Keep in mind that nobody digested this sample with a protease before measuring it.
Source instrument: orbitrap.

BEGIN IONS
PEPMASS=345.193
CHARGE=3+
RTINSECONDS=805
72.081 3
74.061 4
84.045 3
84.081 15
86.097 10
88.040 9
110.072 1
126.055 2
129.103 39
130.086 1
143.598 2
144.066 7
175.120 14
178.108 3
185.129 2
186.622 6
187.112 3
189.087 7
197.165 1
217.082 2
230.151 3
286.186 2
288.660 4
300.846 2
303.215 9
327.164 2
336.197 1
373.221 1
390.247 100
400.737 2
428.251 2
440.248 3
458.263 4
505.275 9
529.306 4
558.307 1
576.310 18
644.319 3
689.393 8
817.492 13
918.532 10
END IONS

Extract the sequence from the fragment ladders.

In neutral form, the 3+ precursor at m/z 345.193 has a mass of 1032.557 Da.

Starting from water plus a proton (19.018), the y series reads from the C-terminus:
y1 175.120: +156.102 = R
y2 303.215: +128.095 = K
y3 390.247: +87.032 = S
y4 505.275: +115.028 = D
y5 576.310: +71.035 = A
y6 689.393: +113.083 = L/I
y7 817.492: +128.099 = K
y8 918.532: +101.040 = T
The gap from the last y ion to the whole peptide (MH+) is 115.03, which corresponds to D

Starting from a proton (1.007), the b series reads from the N-terminus:
b2 217.082: +216.075 = a gap consistent with C + L/I, or D + T, or E + S
b4 458.263: +241.181 = a gap consistent with K + L/I

DTKIADSKR matches; calculated mass 1032.556 Da. The masses do not tell L from I, so that choice is not read from the ladders.

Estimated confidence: 99%
Annotated peaks:
ion	m/z
y3	390.247
y5	576.310
immonium K-NH3	84.081
y1	175.120
y7	817.492
y8	918.532
immonium L/I	86.097
y4	505.275
a1	88.040
y2	303.215
y6	689.393
a2	189.087
y3-H2O++	186.622
b4	458.263
immonium T	74.061
y5++	288.660
int(TK)	230.151
y3-NH3++	187.112
b4-H2O	440.248
y2-NH3	286.186
y2-NH3++	143.598
int(KIAD)	428.251
b2	217.082
y7-NH3++	400.737
int(IA)	185.129
b3-H2O	327.164
y6-H2O++	336.197
y5-H2O	558.307
y3-NH3	373.221